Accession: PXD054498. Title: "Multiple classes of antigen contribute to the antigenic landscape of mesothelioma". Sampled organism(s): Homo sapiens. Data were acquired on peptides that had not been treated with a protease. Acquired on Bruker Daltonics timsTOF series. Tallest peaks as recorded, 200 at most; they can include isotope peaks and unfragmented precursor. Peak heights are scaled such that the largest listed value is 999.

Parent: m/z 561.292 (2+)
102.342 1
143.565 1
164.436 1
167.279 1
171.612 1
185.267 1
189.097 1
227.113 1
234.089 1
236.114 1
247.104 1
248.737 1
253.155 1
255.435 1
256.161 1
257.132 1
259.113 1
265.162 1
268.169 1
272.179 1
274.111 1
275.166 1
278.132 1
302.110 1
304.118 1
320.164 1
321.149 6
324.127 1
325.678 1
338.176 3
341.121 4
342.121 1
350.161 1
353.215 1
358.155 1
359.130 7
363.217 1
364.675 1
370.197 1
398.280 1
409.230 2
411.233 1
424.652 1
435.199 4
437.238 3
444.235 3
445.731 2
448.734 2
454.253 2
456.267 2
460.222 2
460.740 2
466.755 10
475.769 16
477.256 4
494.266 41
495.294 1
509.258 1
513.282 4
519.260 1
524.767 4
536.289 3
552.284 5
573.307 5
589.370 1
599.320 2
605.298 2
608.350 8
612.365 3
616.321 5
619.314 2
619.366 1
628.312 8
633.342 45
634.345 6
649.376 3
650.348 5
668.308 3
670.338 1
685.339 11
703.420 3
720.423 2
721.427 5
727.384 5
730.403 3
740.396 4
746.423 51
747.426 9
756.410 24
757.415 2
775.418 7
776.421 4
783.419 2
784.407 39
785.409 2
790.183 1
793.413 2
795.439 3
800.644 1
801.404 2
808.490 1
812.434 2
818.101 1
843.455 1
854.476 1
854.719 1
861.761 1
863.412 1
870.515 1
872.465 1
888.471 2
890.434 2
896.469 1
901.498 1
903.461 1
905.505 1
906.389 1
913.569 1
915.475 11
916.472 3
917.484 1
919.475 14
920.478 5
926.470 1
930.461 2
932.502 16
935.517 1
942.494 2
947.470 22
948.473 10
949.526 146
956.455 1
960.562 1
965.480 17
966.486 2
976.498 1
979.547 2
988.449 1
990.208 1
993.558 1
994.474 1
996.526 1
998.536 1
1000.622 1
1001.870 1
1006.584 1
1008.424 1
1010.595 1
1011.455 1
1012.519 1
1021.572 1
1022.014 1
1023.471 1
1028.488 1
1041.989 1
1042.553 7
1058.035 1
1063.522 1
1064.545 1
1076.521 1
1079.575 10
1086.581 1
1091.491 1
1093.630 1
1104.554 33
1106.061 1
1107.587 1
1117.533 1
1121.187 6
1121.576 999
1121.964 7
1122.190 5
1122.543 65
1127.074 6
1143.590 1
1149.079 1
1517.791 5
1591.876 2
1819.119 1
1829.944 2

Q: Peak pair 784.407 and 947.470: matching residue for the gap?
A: The observed gap, 163.063, agrees with the residue mass of tyrosine (Y), 163.063.

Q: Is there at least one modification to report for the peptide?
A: No, there is none to report.

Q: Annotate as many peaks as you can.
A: internal GVY = 320.164, b3-H2O = 341.121, b3-H2O 13C = 342.121, b3 = 359.130, internal WLR = 456.267, y7-NH3++ = 466.755, y4 = 494.266, prec-H2O++ = 552.284, b5 = 628.312, y5-NH3 = 633.342, y5-NH3 13C = 634.345, b6-NH3 = 668.308, b6 = 685.339, y6-NH3 = 746.423, y6-NH3 13C = 747.426, a7 = 756.410, a7 13C = 757.415, b7 = 784.407, b7 13C = 785.409, a8 = 919.475, a8 13C = 920.478, y7-NH3 = 932.502, b8 = 947.470, b8 13C = 948.473, y7 = 949.526, prec = 1121.576

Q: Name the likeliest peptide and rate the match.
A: GDWLRGVYR (prob. 99%)

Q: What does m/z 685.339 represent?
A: Peak m/z 685.339 -> b6: the first 6 residues (GDWLRG), charge 1+.

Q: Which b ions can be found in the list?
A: b3, b5, b6, b7 and b8.

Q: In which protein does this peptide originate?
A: Mitochondrial import receptor subunit TOM6 homolog (TOMM6, Q96B49), residues 25 to 33.

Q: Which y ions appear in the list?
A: y4 and y7.